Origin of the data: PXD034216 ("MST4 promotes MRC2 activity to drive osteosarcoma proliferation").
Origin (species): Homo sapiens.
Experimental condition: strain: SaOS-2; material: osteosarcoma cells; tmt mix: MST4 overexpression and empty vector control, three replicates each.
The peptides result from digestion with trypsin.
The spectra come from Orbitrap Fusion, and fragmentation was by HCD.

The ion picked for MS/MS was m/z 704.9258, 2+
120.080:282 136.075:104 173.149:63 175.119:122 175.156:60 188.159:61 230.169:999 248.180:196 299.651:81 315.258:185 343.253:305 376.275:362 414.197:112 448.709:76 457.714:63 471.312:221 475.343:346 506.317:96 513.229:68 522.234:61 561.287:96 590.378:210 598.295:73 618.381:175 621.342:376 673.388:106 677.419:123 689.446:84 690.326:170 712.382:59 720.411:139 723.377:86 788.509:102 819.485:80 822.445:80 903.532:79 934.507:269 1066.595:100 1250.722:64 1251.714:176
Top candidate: (tmt)-LYDVVDVK(tmt) 99%
PTMs: a TMT 6/10/11-plex tag on the N-terminus and a TMT 6/10/11-plex tag on K8
Elemental formula: C60[13C]8H111N11[15N]2O18
Calculated monoisotopic mass: 1407.8379 Da
Share of listed intensity explained: 54%
Bonds covered: 7 of 7
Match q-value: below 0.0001
From protein: Ganglioside-induced differentiation-associated protein 2 (GDAP2, Q9NXN4)
Order not fixed by the main ion series: none
Annotated peaks:
- y1, 376.275
- y2, 475.343
- y5, 788.509
- y6, 903.532
- y7, 1066.595
- b1, 343.253
- b2, 506.317
- b3, 621.342
- b4, 720.411
- b5, 819.485
- b6, 934.507
- a1, 315.258
- imm. Y, 136.075
- tag ion, 230.169